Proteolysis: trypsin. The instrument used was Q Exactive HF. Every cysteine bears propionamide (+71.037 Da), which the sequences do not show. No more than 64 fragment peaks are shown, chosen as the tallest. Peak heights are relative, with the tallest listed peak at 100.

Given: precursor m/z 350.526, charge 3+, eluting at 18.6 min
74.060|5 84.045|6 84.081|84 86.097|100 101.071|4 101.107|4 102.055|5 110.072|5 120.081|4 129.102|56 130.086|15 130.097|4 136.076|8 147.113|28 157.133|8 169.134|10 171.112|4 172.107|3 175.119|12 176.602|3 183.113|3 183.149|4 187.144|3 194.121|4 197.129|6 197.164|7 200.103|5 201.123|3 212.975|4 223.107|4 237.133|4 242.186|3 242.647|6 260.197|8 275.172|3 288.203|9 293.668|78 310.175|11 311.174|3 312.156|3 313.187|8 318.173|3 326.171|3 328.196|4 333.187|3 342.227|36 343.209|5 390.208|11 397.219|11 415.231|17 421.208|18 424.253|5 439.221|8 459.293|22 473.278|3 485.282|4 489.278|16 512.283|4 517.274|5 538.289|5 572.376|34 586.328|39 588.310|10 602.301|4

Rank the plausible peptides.
KQASPVEYK
How sure: 98%

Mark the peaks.
mz,ion
74.060,y1²⁺
84.045,immonium E-H2O
84.081,immonium K-NH3
101.071,immonium Q
101.107,a1
102.055,immonium E
120.081,b2-H2O²⁺
129.102,y1-H2O
130.086,y1-NH3
136.076,immonium Y
147.113,y1
310.175,y2
311.174,b3-NH3
318.173,y5²⁺
328.196,b3
397.219,b4-H2O
415.231,b4
421.208,y3-H2O
439.221,y3
512.283,b5
538.289,y4

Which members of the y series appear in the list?
y1, y2, y3, y4 and y5.

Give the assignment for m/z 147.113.
The peak at m/z 147.113 is the ion y1, which here means the last residue (K), charge 1+.